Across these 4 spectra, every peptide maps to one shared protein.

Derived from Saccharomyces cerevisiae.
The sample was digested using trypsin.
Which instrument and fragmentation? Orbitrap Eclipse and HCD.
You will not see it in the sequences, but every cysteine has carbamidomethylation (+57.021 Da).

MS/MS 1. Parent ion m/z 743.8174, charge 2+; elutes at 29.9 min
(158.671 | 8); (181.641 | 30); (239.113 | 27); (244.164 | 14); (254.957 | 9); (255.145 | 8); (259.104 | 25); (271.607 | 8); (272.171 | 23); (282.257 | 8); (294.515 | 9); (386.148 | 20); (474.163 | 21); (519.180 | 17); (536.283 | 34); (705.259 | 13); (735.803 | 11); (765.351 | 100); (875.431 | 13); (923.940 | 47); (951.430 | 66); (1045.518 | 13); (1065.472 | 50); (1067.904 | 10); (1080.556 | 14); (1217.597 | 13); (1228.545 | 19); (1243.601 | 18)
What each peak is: 272.171 is y2 +PR, 536.283 is y4 +TY, 765.351 is y7 +GGD, 951.430 is y8 +W, 1065.472 is y9 +N, 1228.545 is y10 +Y, 259.104 is b3 +SGN, 255.145 is y2-NH3, 519.180 is b5-NH3, 705.259 is b6-NH3
Interpretation: SGNYNWGGDTYPR (0.99)

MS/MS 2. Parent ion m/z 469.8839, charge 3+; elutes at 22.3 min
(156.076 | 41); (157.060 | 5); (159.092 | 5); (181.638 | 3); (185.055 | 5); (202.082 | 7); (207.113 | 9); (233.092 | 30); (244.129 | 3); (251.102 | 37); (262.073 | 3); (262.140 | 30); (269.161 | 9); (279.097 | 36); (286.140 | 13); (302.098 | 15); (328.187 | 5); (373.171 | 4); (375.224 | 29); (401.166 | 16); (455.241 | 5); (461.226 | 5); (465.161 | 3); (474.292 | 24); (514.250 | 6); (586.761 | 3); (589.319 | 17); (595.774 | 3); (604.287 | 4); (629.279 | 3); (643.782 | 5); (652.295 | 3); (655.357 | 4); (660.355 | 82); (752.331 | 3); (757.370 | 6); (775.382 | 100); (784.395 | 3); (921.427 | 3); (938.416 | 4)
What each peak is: 156.076 is y1 +H, 269.161 is y2 +I, 455.241 is y3 +W, 655.357 is y5 +SL, 784.395 is y6 +E, 461.226 is y7++ +H, 202.082 is b2 +SN, 652.295 is y11-NH3++, 185.055 is b2-NH3, 159.092 is immonium W
Interpretation: SNNGNHESLWIH (0.99)

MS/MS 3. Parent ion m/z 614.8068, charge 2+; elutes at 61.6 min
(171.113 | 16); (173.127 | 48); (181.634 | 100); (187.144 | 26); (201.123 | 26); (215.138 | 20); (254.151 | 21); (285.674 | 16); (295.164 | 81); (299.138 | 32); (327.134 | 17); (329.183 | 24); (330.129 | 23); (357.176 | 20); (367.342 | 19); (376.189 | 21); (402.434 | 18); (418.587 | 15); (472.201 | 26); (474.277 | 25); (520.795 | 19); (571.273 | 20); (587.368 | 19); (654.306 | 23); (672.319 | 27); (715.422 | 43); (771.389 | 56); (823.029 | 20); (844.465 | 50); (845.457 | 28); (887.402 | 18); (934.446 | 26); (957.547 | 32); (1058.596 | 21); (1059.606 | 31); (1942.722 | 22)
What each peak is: 295.164 is y2 +YL, 201.123 is b2 +SL, 329.183 is b3 +Q, 672.319 is b6 +IDD, 771.389 is b7 +V, 934.446 is b8 +Y, 654.306 is b6-H2O, 173.127 is a2, 330.129 is internal DDV, 357.176 is internal QID, 472.201 is internal QIDD
Interpretation: SLQIDDVYYL (0.99)

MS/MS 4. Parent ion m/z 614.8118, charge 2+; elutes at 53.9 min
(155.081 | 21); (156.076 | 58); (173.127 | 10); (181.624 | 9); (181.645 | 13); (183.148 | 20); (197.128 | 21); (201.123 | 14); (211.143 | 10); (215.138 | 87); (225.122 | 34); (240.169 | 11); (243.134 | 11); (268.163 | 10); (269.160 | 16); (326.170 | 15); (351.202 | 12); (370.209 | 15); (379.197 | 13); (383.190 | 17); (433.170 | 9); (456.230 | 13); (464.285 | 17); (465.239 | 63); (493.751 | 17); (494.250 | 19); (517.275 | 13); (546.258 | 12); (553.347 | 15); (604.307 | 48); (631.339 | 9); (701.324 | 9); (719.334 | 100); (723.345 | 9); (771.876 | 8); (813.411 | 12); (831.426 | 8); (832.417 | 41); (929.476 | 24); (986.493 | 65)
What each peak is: 156.076 is y1 +H, 269.160 is y2 +I, 370.209 is y3 +T, 517.275 is y4 +F, 604.307 is y5 +S, 719.334 is y6 +D, 832.417 is y7 +L, 929.476 is y8 +P, 465.239 is y8++, 986.493 is y9 +G, 493.751 is y9++, 243.134 is b2 +EL, 701.324 is y6-H2O, 456.230 is y8-H2O++, 225.122 is b2-H2O, 379.197 is b4-H2O, 215.138 is a2, 155.081 is internal GP, 183.148 is internal PL-CO, 211.143 is internal PL, 268.163 is internal LGP, 326.170 is internal PLD, 383.190 is internal GPLD, 494.250 is y9++ isotope
Interpretation: ELGPLDSFTIH (0.99)

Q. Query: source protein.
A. Ribonuclease T2-like (RNY1, Q02933).

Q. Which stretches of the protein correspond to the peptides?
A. ELGPLDSFTIH (77-87), SLQIDDVYYL (105-114), SNNGNHESLWIH (144-155), SGNYNWGGDTYPR (394-406).

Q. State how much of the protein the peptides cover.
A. The covered part amounts to 46 of 434 residues (11%).